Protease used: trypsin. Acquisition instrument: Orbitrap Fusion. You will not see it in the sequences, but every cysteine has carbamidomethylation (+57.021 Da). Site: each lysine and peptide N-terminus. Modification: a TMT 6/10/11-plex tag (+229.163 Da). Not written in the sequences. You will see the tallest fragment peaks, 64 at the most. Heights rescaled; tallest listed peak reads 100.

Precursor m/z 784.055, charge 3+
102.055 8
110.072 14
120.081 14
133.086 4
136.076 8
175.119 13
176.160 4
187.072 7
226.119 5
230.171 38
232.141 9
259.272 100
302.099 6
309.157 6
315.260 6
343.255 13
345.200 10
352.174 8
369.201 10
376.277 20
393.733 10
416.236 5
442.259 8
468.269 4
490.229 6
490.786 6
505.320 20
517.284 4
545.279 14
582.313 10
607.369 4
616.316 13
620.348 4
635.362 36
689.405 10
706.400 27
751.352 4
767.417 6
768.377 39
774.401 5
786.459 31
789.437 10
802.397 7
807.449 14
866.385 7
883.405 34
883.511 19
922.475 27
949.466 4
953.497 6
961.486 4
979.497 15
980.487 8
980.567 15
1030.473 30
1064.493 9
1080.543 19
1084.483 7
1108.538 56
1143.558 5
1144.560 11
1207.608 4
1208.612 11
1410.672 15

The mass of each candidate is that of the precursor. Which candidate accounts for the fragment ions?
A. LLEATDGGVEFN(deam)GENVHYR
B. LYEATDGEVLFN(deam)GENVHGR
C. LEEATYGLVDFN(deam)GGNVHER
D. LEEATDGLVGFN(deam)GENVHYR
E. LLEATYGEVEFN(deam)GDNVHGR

B; LYEATDGEVLFN(deam)GENVHGR.

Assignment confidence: confident, 99%
Annotation: b8 at 1108.538, y7 at 768.377, tag ion at 230.171, b3 at 635.362, y8 at 883.405, y9 at 1030.473, b4 at 706.400, b6 at 922.475, a8 at 1080.543, y13-H2O at 1410.672, b7 at 979.497, b5 at 807.449, F immonium at 120.081, H immonium at 110.072, y1 at 175.119, b1 at 343.255, b5-H2O at 789.437, y5 at 582.313, y3 at 369.201, y2 at 232.141, Y immonium at 136.076, E immonium at 102.055, y3-NH3 at 352.174, y8-NH3 at 866.385, int GE at 187.072, int DGE at 302.099, a1 at 315.260, y10 at 1143.558, a3 at 607.369, y7-NH3 at 751.352, y4 at 468.269, b9 at 1207.608, b7-H2O at 961.486